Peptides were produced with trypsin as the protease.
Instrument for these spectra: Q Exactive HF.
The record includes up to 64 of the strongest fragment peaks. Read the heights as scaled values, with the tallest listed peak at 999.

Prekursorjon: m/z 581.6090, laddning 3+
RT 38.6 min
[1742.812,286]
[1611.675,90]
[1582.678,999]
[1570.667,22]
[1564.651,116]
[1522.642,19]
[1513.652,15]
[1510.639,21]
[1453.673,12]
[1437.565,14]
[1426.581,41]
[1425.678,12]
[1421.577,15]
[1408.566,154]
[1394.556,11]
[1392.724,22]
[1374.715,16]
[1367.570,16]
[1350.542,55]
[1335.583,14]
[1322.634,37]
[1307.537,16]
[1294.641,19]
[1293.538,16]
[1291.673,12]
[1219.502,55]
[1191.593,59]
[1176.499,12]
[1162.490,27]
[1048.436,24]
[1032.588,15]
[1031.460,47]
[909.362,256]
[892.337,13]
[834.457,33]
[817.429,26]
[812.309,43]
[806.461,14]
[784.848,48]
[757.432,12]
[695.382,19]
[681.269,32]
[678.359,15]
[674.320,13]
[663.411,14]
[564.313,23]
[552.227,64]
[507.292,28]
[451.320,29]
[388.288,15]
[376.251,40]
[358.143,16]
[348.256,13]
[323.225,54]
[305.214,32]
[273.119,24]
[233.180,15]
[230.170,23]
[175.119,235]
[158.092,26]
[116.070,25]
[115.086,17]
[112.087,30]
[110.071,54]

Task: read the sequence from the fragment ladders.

The precursor m/z of 581.6090 at charge 3+ translates to a neutral mass of 1741.805 Da.

y series, read from the C-terminus, beginning at water plus a proton (19.018):
y1 175.119: +156.101 = R
y 552.227: +377.108 = residues not identified by this step
y 681.269: +129.042 = E
y 812.309: +131.040 = M
y 909.362: +97.053 = P
y 1367.570: +458.208 = residues not identified by this step
The gap from the last y ion to the whole peptide (MH+) is 375.24, which corresponds to A with the terminal +304.21

Beginning at a proton (1.007), read the b ions from the N-terminus:
b1 376.251: +375.244 = A with the terminal +304.21
b2 507.292: +131.041 = M
b3 564.313: +57.021 = G
b4 678.359: +114.046 = N
b5 834.457: +156.098 = R
b 1191.593: +357.136 = residues not identified by this step
b 1322.634: +131.041 = M
b 1453.673: +131.039 = M
Taking water and the last b ion from MH+ leaves 271.13 = possibly D + R (order not shown)

Across the two ladders, b 1453.673 to the complement of y 175.119: 115.03 = D

The peptide that matches is [TMTpro]-AMGNRPMEMMDR, with a calculated mass of 1741.806 Da.

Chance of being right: 99%
Peak annotations: 112.087 (imm. R-NH3) | 158.092 (y1-NH3) | 175.119 (y1) | 273.119 (y2-NH3) | 305.214 (tag ion) | 348.256 (a1) | 358.143 (int PME) | 376.251 (b1) | 507.292 (b2) | 552.227 (y4) | 564.313 (b3) | 678.359 (b4) | 681.269 (y5) | 784.848 (b11++) | 806.461 (a5) | 812.309 (y6) | 817.429 (b5-NH3) | 834.457 (b5) | 892.337 (y7-NH3) | 909.362 (y7) | 1048.436 (y8-NH3) | 1162.490 (y9-NH3) | 1191.593 (b8) | 1219.502 (y10-NH3) | 1294.641 (a9) | 1322.634 (b9) | 1350.542 (y11-NH3) | 1367.570 (y11) | 1425.678 (a10) | 1453.673 (b10) | 1742.812 (precursor)